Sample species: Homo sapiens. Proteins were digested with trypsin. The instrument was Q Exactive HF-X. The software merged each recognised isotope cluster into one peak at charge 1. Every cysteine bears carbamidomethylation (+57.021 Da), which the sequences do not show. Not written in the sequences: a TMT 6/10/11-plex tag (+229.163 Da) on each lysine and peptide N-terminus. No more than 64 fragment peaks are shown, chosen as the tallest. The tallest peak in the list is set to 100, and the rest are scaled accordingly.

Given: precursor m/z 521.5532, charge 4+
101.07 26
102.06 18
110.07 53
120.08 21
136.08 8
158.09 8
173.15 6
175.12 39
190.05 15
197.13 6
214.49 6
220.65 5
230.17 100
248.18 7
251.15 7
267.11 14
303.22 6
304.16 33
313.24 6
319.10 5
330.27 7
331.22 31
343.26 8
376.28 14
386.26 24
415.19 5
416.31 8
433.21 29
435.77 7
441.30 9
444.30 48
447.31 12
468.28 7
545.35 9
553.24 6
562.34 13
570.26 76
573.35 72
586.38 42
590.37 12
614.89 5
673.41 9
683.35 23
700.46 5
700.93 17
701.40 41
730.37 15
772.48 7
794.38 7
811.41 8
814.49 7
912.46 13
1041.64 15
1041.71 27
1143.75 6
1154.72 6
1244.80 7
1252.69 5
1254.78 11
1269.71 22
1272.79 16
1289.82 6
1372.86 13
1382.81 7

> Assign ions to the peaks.
175.12 [y1]; 304.16 [y2]; 433.21 [y3]; 570.26 [y4]; 683.35 [y5]; 811.41 [y6]; 912.46 [y7]; 1269.71 [y8]; 1382.81 [y9]; 331.22 [b1]; 444.30 [b2]; 573.35 [b3]; 701.40 [b4]; 814.49 [b5]; 586.38 [b6^2]; 1272.79 [b7]; 700.93 [b8^2]; 158.09 [y1-17]; 415.19 [y3-18]; 553.24 [y4-17]; 794.38 [y6-17]; 1252.69 [y8-17]; 1154.72 [b6-17]; 1254.78 [b7-18]; 303.22 [a1]; 416.31 [a2]; 545.35 [a3]; 673.41 [a4]; 1244.80 [a7]; 251.15 [int(LH)]; 267.11 [int(HE)]; 700.46 [int(QIKT)]; 101.07 [imm. Q]; 102.06 [imm. E]; 110.07 [imm. H]; 230.17 [whole tag]

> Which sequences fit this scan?
TIEQIKTQLHEER
How sure: confident, 99%

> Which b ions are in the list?
b1, b2, b3, b4, b5, b6, b7 and b8.

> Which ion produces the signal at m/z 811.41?
Ion y6 is the peak at m/z 811.41: the last 6 residues (QLHEER), charge 1+.

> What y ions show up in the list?
y1, y2, y3, y4, y5, y6, y7, y8 and y9.

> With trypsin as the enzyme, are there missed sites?
1 altogether: after K6.